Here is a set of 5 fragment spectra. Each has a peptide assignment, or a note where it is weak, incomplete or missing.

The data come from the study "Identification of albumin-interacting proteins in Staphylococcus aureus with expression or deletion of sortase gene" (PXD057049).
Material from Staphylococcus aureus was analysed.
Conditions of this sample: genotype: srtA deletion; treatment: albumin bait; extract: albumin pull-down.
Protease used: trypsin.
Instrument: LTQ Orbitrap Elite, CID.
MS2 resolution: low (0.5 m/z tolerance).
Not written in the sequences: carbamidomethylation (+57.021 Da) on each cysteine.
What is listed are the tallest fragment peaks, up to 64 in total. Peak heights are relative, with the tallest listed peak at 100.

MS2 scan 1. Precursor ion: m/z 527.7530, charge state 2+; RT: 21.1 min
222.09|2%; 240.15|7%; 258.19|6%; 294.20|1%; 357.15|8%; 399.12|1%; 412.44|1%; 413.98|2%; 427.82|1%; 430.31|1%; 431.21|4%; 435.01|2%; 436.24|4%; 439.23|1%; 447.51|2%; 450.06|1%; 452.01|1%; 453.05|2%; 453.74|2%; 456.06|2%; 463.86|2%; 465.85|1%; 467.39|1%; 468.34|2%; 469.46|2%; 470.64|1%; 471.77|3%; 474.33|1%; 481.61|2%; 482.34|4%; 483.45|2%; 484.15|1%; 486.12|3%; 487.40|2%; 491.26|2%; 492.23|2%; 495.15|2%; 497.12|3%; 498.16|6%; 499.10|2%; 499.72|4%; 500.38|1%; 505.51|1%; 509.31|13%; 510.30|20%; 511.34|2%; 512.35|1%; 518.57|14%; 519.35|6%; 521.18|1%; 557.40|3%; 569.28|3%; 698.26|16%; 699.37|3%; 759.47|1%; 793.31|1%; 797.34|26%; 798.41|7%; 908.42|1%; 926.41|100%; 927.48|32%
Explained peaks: none
Best hit: no confident match

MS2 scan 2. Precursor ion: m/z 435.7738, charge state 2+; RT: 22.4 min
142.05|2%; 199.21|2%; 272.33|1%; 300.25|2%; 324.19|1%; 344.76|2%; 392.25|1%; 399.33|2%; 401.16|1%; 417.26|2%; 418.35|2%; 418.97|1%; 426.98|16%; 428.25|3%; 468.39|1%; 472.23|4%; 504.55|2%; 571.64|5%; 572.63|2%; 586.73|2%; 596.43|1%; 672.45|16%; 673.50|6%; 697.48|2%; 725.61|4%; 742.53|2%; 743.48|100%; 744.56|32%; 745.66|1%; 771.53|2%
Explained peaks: 672.45 y6; 596.43 b6; 426.98 precursor-H2O++; 673.50 y6 M+1
Best hit: VVAPTKQK (85%)
Error: -0.5 ppm | Backbone bonds with an ion: 2 of 7 | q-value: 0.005

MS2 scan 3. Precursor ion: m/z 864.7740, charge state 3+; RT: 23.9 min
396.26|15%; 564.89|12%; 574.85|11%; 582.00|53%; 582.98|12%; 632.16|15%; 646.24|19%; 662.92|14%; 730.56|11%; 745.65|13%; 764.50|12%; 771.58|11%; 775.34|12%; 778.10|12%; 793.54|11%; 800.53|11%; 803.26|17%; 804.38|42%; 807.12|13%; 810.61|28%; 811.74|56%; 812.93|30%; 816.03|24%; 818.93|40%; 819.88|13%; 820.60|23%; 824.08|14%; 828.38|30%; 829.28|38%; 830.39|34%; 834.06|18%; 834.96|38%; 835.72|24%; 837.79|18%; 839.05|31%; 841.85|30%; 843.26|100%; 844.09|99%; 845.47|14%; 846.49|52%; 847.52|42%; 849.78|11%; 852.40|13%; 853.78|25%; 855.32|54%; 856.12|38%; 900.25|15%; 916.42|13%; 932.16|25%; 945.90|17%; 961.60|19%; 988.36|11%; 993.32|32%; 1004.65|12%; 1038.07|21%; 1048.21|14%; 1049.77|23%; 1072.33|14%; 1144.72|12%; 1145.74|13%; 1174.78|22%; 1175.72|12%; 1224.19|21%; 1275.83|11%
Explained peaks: 730.56 y6; 845.47 y7; 916.42 y8; 993.32 y17++; 1049.77 y18++; 396.26 b5; 646.24 b13++; 775.34 b15++; 839.05 b16++; 932.16 b18++
Best hit: (-17.03)-QGGLGVIHKNM(+15.99)GVEEQADEVQKVK (90%)
Error: -0.5 ppm | Backbone bonds with an ion: 8 of 23 | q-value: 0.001

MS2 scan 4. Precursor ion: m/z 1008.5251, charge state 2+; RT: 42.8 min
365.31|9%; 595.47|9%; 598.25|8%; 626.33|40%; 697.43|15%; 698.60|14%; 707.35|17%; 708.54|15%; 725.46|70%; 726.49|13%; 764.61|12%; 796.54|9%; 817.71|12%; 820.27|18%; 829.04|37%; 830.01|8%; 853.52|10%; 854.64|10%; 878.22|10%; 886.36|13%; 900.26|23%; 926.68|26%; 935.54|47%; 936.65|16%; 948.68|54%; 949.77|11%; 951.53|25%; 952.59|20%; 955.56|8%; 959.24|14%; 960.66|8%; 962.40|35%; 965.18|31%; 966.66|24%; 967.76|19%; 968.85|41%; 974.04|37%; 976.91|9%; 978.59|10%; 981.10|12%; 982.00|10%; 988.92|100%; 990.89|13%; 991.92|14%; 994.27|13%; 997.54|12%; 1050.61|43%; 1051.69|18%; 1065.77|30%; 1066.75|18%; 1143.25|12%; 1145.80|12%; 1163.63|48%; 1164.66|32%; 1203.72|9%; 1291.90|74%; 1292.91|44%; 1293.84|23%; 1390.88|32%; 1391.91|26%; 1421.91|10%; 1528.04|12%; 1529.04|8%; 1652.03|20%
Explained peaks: 1050.61 y8; 1163.63 y9; 1291.90 y10; 725.46 b6; 853.52 b7; 966.66 b8; 948.68 b8-H2O; 697.43 a6 or y5-H2O; 726.49 b6 M+1; 949.77 b8-H2O M+1; 967.76 b8 M+1; 1051.69 y8 M+1; 1164.66 y9 M+1; 1292.91 y10 M+1
Best hit: LQNQIQKLYGDLYYKE (90%)
Error: -0.4 ppm | Backbone bonds with an ion: 3 of 15 | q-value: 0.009

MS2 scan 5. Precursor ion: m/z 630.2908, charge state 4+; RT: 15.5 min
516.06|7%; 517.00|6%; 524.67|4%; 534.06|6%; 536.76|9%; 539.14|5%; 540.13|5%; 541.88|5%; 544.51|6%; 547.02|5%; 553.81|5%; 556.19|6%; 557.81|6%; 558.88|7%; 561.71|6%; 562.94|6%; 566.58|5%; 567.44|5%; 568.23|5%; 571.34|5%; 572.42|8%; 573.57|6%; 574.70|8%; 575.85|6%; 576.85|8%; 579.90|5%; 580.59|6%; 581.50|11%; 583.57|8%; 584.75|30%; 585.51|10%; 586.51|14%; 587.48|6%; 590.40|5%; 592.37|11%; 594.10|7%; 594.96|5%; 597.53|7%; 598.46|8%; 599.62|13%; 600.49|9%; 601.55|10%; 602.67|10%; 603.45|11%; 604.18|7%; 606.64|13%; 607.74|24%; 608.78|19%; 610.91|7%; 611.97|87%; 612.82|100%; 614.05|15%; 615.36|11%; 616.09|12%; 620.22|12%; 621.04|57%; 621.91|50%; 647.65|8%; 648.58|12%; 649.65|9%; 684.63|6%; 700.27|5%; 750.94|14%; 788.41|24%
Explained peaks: none
Best hit: unassigned